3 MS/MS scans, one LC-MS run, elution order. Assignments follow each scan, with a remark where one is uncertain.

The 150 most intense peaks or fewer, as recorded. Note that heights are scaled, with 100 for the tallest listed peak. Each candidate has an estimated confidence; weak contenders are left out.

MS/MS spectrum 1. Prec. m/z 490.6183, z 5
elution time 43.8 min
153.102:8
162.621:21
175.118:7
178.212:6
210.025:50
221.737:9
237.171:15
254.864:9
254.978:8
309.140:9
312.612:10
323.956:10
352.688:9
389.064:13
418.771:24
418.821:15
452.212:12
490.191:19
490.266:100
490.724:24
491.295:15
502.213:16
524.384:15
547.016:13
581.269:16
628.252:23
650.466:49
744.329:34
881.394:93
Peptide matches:
* SHM(ox)HDLKDITC(cam)DVHYENYR (90%)
PTMs: oxidation on M3 and carbamidomethylation on C11; Observed mass: 2448.055 Da
Marked peaks:
175.12: y1
312.61: b5^2
490.19: int. DITC(cam)
581.27: y4
628.25: y9^2
744.33: y5
881.39: y6

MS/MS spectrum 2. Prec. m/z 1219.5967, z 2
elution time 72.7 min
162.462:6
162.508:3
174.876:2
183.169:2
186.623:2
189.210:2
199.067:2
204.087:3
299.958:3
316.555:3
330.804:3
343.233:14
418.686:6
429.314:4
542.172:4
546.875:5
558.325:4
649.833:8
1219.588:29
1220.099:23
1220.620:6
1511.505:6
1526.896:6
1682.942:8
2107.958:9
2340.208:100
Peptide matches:
* METPQSAS(ph)PVKITVTTESQPVK (25%)
* MET(ph)PQSASPVKITVTTESQPVK (20%)
* METPQS(ph)ASPVKITVTTESQPVK (10%)
The peaks do not settle the modification site.
Observed mass: 2437.179 Da
Marked peaks, taking the likeliest candidate:
343.23: y3
558.33: y5
1526.90: y14

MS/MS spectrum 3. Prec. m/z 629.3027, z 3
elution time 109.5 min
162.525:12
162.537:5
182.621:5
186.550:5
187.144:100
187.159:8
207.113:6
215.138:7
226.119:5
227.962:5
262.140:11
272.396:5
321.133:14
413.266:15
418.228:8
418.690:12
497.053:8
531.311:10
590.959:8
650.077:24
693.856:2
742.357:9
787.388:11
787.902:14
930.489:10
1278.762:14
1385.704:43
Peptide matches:
* TLS(ph)TSGESLYHVLGVDK (30%)
* TLSTS(ph)GESLYHVLGVDK (20%)
* TLSTSGES(ph)LYHVLGVDK (20%)
* TLST(ph)SGESLYHVLGVDK (15%)
The peaks do not settle the modification site.
Observed mass: 1884.886 Da
Marked peaks, taking the likeliest candidate:
187.14: a2
215.14: b2
262.14: y2
418.23: y4
531.31: y5
787.39: y15-H3PO4^2
1385.70: y13-H2O

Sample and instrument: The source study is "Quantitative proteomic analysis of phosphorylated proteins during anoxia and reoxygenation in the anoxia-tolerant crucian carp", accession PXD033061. organism=Carassius carassius. Sample details: material: brain; extract: phosphopeptides (TiO2 enrichment). The sample was digested using trypsin. Instrument for these spectra: Q Exactive.